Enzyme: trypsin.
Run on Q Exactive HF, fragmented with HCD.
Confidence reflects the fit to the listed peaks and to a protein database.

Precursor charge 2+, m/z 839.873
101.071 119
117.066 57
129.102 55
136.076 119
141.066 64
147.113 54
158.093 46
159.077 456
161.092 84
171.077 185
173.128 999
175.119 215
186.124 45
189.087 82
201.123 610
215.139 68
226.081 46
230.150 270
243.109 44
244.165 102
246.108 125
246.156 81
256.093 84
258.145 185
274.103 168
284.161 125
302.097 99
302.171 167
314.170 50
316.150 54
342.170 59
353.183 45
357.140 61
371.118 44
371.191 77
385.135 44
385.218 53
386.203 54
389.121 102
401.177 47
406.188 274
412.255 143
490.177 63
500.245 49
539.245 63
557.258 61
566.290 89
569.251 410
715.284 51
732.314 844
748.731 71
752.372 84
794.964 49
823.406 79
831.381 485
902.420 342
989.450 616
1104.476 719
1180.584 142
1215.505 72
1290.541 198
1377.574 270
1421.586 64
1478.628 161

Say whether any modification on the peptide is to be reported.
Yes, report carbamidomethylation on E5 and carbamidomethylation on C12.

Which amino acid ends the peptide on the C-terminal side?
R, arginine.

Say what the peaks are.
175.119: y1
246.156: y2
406.188: y3
569.251: y4
732.314: y5
831.381: y6
902.420: y7
989.450: y8
1104.476: y9
1290.541: y10
1377.574: y11
1478.628: y12
201.123: b2
302.171: b3
158.093: y1-NH3
715.284: y5-NH3
284.161: b3-H2O
371.191: b4-H2O
557.258: b5-H2O
173.128: a2
141.066: SA-H2O internal
159.077: SA internal
161.092: TS-CO internal
171.077: TS-H2O internal
189.087: TS internal
215.139: LT internal
246.108: SE[Carbamidomethyl]-CO internal
256.093: SE[Carbamidomethyl]-H2O internal
258.145: SAV internal
274.103: SE[Carbamidomethyl] internal
302.097: E[Carbamidomethyl]D internal
490.177: TSE[Carbamidomethyl]D internal
136.076: imm. Y

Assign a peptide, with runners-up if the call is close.
1. SLTSE[Carbamidomethyl]DSAVYYC[Carbamidomethyl]AR (90%)

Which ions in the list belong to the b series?
b2 and b3.

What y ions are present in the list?
y1, y2, y3, y4, y5, y6, y7, y8, y9, y10, y11 and y12.

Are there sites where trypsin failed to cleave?
No.